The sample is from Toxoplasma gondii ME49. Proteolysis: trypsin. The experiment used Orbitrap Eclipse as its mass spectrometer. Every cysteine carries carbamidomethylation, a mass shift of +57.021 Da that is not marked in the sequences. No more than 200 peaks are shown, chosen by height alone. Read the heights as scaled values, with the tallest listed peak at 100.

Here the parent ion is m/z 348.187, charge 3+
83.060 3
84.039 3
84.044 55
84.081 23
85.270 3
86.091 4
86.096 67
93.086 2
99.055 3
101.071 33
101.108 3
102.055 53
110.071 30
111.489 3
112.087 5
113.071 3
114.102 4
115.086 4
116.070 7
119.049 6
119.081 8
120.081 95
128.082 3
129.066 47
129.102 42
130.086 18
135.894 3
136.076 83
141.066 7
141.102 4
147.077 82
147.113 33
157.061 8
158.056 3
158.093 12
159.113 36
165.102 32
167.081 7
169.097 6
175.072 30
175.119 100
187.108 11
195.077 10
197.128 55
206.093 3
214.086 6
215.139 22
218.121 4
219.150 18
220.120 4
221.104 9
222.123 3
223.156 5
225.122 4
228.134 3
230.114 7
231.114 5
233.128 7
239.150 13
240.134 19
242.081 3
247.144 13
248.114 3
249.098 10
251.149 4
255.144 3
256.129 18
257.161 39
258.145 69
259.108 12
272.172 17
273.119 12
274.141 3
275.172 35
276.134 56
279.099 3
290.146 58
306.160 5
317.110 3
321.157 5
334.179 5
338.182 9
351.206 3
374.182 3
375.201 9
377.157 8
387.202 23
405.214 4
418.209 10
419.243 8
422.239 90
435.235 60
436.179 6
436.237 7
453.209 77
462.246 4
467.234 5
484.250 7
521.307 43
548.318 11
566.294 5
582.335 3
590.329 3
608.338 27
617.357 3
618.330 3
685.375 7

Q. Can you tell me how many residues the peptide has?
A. 8 amino acid residues.

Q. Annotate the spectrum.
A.
ion	m/z
imm Q-NH3	84.04
imm L/I	86.10
imm Q	101.07
imm H	110.07
imm R-NH3	112.09
imm Y	136.08
y1-NH3	158.09
y1	175.12
y3 2+	218.12
b2	230.11
y2-NH3	321.16
y2	338.18
y3-NH3	418.21
y3	435.24
y3 13C	436.24
y4	548.32
y5	685.38

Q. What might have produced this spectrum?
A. TQQHIPYR, high

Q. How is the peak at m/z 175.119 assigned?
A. The m/z 175.119 peak is y1, meaning the last residue (R), charge 1+.

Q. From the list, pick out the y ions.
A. y1, y2, y3, y4 and y5.